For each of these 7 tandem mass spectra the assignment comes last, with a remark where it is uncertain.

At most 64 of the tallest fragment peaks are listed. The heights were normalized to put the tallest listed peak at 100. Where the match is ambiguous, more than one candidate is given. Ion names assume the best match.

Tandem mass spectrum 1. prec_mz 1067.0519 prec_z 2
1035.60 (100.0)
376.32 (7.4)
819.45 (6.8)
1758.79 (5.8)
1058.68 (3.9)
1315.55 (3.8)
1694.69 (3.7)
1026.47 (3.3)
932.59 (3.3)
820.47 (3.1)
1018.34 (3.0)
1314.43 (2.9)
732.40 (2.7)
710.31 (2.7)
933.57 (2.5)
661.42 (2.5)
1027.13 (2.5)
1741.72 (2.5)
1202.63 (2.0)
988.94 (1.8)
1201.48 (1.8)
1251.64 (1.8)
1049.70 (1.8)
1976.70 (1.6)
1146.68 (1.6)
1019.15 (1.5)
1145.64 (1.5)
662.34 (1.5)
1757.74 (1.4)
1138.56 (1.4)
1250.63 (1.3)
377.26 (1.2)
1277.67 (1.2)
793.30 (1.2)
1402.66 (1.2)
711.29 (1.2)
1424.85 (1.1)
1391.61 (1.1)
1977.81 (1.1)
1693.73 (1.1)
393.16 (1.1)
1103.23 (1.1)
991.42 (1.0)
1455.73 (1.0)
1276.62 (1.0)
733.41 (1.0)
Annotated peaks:
376.32,y1 +K(tmt)
661.42,y4 +GLD
732.40,y5 +A
819.45,y6 +S
932.59,y7 +I
393.16,b1 +(tmt)-Y
710.31,b4 +STE
1201.48,b8
1314.43,b9 +I
377.26,y1 M+1
711.29,b4 M+1
733.41,y5 M+1
820.47,y6 M+1
Possible sequences:
1) (tmt)-YSTEM(ox)MNVISAGLDK(tmt) (prob. 80%)
2) (tmt)-YSTEMM(ox)NVISAGLDK(tmt) (prob. 15%)
Protein: Outer membrane protein assembly factor BamC (bamC, P0A903) | Position in protein: 197-211

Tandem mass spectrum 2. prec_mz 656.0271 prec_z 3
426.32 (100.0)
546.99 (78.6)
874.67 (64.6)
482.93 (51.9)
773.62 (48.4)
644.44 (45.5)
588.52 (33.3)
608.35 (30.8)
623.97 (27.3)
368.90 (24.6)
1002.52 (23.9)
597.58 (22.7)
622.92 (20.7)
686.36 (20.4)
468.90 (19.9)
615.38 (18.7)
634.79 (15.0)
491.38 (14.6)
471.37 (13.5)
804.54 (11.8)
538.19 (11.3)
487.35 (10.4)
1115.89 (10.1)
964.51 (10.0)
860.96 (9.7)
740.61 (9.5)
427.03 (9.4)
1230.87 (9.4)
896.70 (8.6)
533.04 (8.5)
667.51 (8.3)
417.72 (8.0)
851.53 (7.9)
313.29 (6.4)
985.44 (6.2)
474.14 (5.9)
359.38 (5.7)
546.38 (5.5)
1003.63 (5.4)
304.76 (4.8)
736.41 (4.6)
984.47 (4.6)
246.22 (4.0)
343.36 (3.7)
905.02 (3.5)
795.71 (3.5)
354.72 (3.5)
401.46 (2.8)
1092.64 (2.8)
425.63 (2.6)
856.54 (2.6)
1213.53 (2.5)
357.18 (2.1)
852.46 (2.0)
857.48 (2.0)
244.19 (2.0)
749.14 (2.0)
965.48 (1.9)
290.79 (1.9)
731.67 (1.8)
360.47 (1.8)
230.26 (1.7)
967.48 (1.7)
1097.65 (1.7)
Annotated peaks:
246.22,y2 +AR
359.38,y3 +I
487.35,y4 +Q
615.38,y5 +Q
686.36,y6 +A
773.62,y7 +S
874.67,y8 +T
1002.52,y9 +Q
1115.89,y10 +L
1230.87,y11 +D
343.36,b1 +(tmt)-L
471.37,b2 +Q
608.35,b3 +H
304.76,b3^2+
736.41,b4 +Q
368.90,b4^2+
851.53,b5 +D
426.32,b5^2+
964.51,b6 +L
482.93,b6^2+
1092.64,b7 +Q
546.99,b7^2+
597.58,b8^2+ +T
740.61,b11^2+ +SAQ
804.54,b12^2+ +Q
860.96,b13^2+ +I
896.70,b14^2+ +A
856.54,y8-H2O
984.47,y9-H2O
985.44,y9-NH3
588.52,b8-H2O^2+
667.51,b10-H2O^2+
538.19,b7-H2O^2+ or b7-NH3^2+
360.47,y3 M+1
852.46,b5 M+1
965.48,b6 M+1
1003.63,y9 M+1
Possible sequences:
1) (tmt)-LQHQDLQTSAQQIAR (prob. 99%)
Intensity explained: 76% | Cleavages seen: 14 of 14 | Protein: Putative transport protein YbjL (ybjL, P60871) | Position in protein: 184-198

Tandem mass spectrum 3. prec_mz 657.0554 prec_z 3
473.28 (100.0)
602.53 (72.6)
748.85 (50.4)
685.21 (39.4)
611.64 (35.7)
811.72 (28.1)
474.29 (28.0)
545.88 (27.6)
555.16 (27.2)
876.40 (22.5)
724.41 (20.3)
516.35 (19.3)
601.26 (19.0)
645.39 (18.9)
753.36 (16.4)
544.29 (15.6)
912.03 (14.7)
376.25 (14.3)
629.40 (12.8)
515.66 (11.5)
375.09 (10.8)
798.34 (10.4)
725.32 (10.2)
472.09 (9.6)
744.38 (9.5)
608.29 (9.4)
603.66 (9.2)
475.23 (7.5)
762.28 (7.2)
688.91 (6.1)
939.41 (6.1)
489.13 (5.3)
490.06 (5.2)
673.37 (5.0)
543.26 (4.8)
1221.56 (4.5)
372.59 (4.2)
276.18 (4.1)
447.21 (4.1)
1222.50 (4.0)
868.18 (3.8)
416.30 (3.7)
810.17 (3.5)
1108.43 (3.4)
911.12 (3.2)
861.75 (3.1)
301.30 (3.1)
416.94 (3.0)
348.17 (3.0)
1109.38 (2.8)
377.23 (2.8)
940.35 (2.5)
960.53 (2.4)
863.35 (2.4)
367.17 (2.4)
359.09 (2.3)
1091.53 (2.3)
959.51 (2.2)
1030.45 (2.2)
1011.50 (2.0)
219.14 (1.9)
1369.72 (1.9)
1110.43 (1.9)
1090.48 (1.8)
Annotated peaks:
376.25,y1 +K(tmt)
473.28,y2 +P
601.26,y3 +Q
301.30,y3^2+
375.09,y4^2+ +F
724.41,b5
1108.43,b9
555.16,b9^2+
1221.56,b10 +L
611.64,b10^2+
685.21,b11^2+ +F
748.85,b12^2+ +Q
1091.53,b9-NH3
545.88,b9-H2O^2+
602.53,b10-H2O^2+
377.23,y1 M+1
474.29,y2 M+1
725.32,b5 M+1
1109.38,b9 M+1
1222.50,b10 M+1
Possible sequences:
1) (tmt)-LNGPLPADTLFQPK(tmt) (prob. 99%)
Intensity explained: 60% | Cleavages seen: 6 of 13 | Protein: 4-hydroxythreonine-4-phosphate dehydrogenase (pdxA, P58713) | Position in protein: 240-253

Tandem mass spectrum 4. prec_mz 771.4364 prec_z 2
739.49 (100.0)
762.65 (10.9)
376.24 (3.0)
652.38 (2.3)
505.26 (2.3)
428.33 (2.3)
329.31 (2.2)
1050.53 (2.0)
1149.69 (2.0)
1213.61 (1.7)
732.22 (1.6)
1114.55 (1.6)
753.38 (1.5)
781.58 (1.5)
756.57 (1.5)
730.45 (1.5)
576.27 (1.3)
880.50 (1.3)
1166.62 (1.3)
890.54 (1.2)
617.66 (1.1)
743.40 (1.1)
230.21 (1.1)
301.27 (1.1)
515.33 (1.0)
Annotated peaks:
376.24,y1 +K(tmt)
505.26,y2 +E
652.38,y3 +F
329.31,b1 +(tmt)-V
428.33,b2 +V
515.33,b3 +S
890.54,b6 +M(ox)VE
1166.62,b8 +FE
743.40,b5-H2O
1149.69,b8-NH3
301.27,a1
762.65,p-H2O^2+
Possible sequences:
1) (tmt)-VVSM(ox)VEFEK(tmt) (prob. 99%)
Intensity explained: 21% | Cleavages seen: 6 of 8 | Protein: ATP-dependent zinc metalloprotease FtsH (ftsH, Q8X9L0) | Position in protein: 379-387

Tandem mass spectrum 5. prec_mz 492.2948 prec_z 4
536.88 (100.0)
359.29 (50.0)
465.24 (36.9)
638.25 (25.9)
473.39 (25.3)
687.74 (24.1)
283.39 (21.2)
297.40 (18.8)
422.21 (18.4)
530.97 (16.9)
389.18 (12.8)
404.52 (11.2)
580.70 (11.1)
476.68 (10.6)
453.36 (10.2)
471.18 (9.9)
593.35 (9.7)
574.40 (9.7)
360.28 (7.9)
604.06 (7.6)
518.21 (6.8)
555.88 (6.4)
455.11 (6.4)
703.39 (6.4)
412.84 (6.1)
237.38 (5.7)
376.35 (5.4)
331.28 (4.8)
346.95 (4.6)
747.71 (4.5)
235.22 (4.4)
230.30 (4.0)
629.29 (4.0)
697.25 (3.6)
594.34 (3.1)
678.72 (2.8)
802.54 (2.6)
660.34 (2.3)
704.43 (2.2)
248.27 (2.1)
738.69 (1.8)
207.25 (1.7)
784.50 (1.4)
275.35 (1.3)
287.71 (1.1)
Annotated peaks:
376.35,y1 +K(tmt)
473.39,y2 +P
237.38,y2^2+
574.40,y3 +T
703.39,y4 +E
802.54,y5 +V
580.70,y6^2+ +K(tmt)
638.25,y7^2+ +D
687.74,y8^2+ +V
536.88,y10^3+ +PH
359.29,b1 +(tmt)-E
593.35,b3 +PH
297.40,b3^2+
404.52,b5^2+ +VD
389.18,b6^3+ +K(tmt)
422.21,b7^3+ +V
465.24,b8^3+ +E
331.28,a1
360.28,b1 M+1
594.34,b3 M+1
704.43,y4 M+1
Possible sequences:
1) (tmt)-EPHVDK(tmt)VETPK(tmt) (prob. 99%)
Intensity explained: 73% | Cleavages seen: 9 of 10 | Protein: Protein AmpE (ampE, P0AE14) | Position in protein: 247-257

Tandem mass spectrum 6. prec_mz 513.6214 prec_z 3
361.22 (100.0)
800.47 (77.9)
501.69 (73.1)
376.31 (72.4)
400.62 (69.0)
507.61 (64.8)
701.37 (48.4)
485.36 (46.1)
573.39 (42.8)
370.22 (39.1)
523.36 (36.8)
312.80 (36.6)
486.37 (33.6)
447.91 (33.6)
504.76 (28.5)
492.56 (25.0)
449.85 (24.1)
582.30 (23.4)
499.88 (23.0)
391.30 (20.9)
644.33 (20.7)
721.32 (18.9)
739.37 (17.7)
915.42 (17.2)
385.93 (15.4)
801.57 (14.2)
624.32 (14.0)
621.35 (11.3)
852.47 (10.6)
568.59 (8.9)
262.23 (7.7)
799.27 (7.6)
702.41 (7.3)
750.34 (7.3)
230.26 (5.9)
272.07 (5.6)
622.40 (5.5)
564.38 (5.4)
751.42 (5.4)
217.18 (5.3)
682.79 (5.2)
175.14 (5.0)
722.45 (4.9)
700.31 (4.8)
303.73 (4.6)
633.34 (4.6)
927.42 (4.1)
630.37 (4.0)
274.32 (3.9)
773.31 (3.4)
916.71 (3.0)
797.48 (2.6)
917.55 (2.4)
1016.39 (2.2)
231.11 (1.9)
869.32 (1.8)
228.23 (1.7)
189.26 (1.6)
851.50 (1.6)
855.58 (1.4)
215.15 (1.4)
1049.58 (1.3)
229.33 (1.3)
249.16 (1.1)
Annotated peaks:
376.31,y1 +K(tmt)
523.36,y2 +M(ox)
262.23,y2^2+
624.32,y3 +T
312.80,y3^2+
739.37,y4 +D
370.22,y4^2+
644.33,b4
701.37,b5 +G
800.47,b6 +V
400.62,b6^2+
915.42,b7 +D
1016.39,b8 +T
582.30,b9^2+ +M(ox)
721.32,y4-H2O
499.88,b8-H2O^2+
573.39,b9-H2O^2+
507.61,p-H2O^3+
702.41,b5 M+1
722.45,y4-H2O M+1
801.57,b6 M+1
Possible sequences:
1) (tmt)-LSDVGVDTM(ox)K(tmt) (prob. 99%)
Intensity explained: 55% | Cleavages seen: 6 of 9 | Protein: Lipopolysaccharide core heptose(I) kinase WaaP (waaP, P25741) | Position in protein: 84-93

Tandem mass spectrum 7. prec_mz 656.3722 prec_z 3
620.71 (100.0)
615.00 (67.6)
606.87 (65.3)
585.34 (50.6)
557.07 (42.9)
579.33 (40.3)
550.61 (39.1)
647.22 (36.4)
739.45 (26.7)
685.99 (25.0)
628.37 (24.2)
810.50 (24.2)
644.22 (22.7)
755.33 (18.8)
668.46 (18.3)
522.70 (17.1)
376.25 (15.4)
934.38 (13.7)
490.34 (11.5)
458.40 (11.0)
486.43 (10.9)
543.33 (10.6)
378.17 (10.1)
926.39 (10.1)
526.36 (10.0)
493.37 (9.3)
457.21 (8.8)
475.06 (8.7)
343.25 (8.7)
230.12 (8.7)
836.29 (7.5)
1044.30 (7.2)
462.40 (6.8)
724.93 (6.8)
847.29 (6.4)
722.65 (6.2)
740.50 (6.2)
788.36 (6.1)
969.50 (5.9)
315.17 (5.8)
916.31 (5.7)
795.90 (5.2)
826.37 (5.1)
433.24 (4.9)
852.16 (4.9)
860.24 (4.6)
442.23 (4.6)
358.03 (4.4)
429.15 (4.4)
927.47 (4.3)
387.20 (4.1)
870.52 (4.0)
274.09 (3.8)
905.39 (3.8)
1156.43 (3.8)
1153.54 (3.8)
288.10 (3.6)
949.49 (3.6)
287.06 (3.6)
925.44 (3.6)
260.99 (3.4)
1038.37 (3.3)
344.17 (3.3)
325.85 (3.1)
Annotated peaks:
288.10,y2 +IR
668.46,y6
739.45,y7 +A
810.50,y8 +A
462.40,y9^2+ +L
526.36,y10^2+ +Q
543.33,b3 +(tmt)-AEI
916.31,b6 +DEE
522.70,b7^2+ +Q
615.00,b9^2+ +LA
685.99,b11^2+ +AA
579.33,b8^2+ or y5-H2O
740.50,y7 M+1
Possible sequences:
1) (tmt)-AEIDEEQLAAAPVIIR (prob. 90%)
Intensity explained: 28% | Cleavages seen: 8 of 15 | Protein: Arginine--tRNA ligase (argS, Q8XCH2) | Position in protein: 474-489

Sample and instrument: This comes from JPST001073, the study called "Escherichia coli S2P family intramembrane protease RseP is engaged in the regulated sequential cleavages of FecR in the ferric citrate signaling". Organism of origin: Escherichia coli. Proteolysis was carried out with trypsin. Fragment tolerance: 0.5 m/z.